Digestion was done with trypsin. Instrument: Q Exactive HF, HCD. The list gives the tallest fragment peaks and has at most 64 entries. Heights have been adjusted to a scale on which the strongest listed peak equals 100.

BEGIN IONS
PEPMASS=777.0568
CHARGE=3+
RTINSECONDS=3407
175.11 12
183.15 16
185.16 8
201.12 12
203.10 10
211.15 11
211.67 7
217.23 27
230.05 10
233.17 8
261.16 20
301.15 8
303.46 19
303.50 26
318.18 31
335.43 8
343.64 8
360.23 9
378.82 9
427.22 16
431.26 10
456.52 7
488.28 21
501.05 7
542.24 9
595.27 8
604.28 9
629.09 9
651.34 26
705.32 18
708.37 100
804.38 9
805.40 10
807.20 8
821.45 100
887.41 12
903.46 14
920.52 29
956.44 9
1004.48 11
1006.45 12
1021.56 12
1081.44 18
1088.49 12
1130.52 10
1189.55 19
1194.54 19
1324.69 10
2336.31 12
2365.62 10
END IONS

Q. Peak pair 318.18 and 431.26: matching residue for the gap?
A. The residue mass of leucine or isoleucine (L/I) is 113.08, which matches the gap of 113.08.

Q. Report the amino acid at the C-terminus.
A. K, lysine.

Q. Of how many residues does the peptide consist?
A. 22 residues in total.

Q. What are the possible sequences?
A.
#1 TTPLTDDYVTSNTVLGYGINGK (confidence 99%)

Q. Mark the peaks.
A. 175.11 [a2] | 183.15 [int. PL-CO] | 201.12 [int. VT] | 203.10 [b2] | 211.15 [int. PL] | 301.15 [y3-NH3] | 318.18 [y3] | 427.22 [int. PLTD] | 431.26 [y4] | 488.28 [y5] | 542.24 [int. PLTDD] | 651.34 [y6] | 708.37 [y7] | 821.45 [y8] | 920.52 [y9] | 1006.45 [b9] | 1021.56 [y10] | 1194.54 [b11]